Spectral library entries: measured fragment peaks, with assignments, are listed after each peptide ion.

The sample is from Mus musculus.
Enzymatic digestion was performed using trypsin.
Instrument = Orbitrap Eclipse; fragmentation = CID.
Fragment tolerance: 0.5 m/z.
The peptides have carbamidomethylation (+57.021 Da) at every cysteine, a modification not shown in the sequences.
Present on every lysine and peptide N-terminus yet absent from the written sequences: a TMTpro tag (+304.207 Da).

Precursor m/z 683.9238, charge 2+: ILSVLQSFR
305.14	13	y2-NH3
418.25	10	b1
451.44	20	?
531.56	9	b2
548.18	7	?
564.38	9	?
601.13	19	?
618.37	11	b3
630.59	6	?
631.25	100	?
631.85	11	?
648.81	53	?
650.24	15	y5
662.84	7	?
665.14	6	?
668.77	11	?
671.24	7	?
674.66	8	precursor-H2O^2+
675.33	6	?
717.64	11	b4
749.50	10	y6
755.67	10	?
836.24	13	y7
861.48	6	?
946.75	8	?
949.51	37	y8
958.66	8	b6
971.19	8	?
1045.66	8	b7
1062.51	6	?
1134.62	8	?
1135.60	6	?
1188.66	6	?
1205.63	8	?
1206.49	43	?
1207.69	18	?
1208.75	9	?
1210.71	27	?
1211.69	25	?
1212.61	36	?
Confidence: 99%

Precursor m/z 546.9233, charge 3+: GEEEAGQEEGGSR
375.06	21	?
376.34	37	y4
401.75	21	?
410.57	100	y8^2+
439.07	31	b6^2+
445.47	29	?
446.09	20	y9^2+
503.30	19	b7^2+
505.10	76	y5
509.21	19	?
511.52	74	?
512.08	74	?
516.55	14	?
518.96	13	?
520.43	38	?
521.29	17	?
525.96	64	?
526.79	24	?
531.15	37	?
534.82	31	?
535.52	30	?
538.51	30	?
539.51	14	?
558.80	36	b8-H2O^2+
567.59	54	b8^2+
568.27	23	?
616.09	13	?
620.40	19	b3
632.36	39	b9^2+
634.18	50	y6
706.48	15	?
713.89	15	?
732.45	14	?
733.46	15	?
749.31	83	b4
753.25	13	?
762.32	25	y7
819.38	48	y8
820.30	57	b5
877.23	14	b6
Confidence: 99%